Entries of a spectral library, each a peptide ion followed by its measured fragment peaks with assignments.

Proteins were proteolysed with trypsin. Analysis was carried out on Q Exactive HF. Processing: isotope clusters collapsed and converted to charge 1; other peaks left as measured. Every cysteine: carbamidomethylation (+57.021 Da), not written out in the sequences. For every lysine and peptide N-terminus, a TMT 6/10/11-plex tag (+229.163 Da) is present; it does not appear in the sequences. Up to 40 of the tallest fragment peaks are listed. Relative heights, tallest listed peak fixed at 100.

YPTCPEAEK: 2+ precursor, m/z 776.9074
133.043  4 immonium C(cam)
136.075  4 immonium Y
173.149  12
175.156  4
176.159  8
186.152  5
188.159  9
213.841  9
213.848  5
227.102  4
230.169  100 cleaved tag
233.127  14
258.089  3
259.195  7
261.122  12
287.190  20
298.138  3 int. PEA
303.221  43
313.206  3
331.216  47
376.274  30 y1
384.242  4
387.131  4 int. CPE
393.157  4
421.152  14
427.181  3 int. PEAE
505.316  13 y2
563.336  5 a3
576.352  26 y3
591.331  6 b3
660.353  3
705.393  4 y4
723.366  12 a4
751.361  7 b4
802.446  50 y5
962.477  10 y6
977.457  3 b6
1125.540  5
1222.591  17
1397.684  5
ID confidence: 99%